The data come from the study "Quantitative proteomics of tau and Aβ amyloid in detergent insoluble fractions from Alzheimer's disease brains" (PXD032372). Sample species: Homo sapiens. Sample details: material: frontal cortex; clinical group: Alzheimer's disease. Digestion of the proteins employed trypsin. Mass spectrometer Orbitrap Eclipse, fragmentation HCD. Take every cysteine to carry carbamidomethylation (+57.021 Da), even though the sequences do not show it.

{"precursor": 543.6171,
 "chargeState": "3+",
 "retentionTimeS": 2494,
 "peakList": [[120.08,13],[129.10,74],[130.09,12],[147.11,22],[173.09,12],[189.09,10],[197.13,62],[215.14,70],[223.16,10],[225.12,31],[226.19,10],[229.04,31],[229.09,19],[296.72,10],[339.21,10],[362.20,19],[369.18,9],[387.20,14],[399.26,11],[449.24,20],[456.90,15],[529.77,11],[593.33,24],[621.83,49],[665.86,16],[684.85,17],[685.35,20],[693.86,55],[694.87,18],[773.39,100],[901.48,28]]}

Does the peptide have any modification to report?
No modification to report.

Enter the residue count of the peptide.
Peptide length = 15 residues.

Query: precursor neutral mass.
Multiplying (m/z − 1.00728) by 3 gives a neutral mass of 1627.829 Da.

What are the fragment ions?
ion	m/z
y6	773.39
y1-H2O	129.10
a2	215.14
y13 2+	693.86
y11 2+	621.83
b2-H2O	225.12
y7	901.48
y10 2+	593.33
y1	147.11
y13-NH3 2+	685.35
internal GGN	229.09
y3	362.20
y13-H2O 2+	684.85
y6 2+	387.20
y3-NH3 2+	173.09
y1-NH3	130.09

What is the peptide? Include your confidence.
ELGSGGNIKPWQSQK
Conf.: 99%
Alternative assignments: -

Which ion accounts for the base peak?
At m/z 773.39 the ion is y6, which denotes the last 6 residues (PWQSQK), charge 1+.

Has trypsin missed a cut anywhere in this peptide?
Zero.

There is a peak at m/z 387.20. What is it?
m/z 387.20 corresponds to y6 2+, i.e. the last 6 residues (PWQSQK), charge 2+.

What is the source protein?
Protein TANC2 (TANC2, Q9HCD6), residues 204 to 218.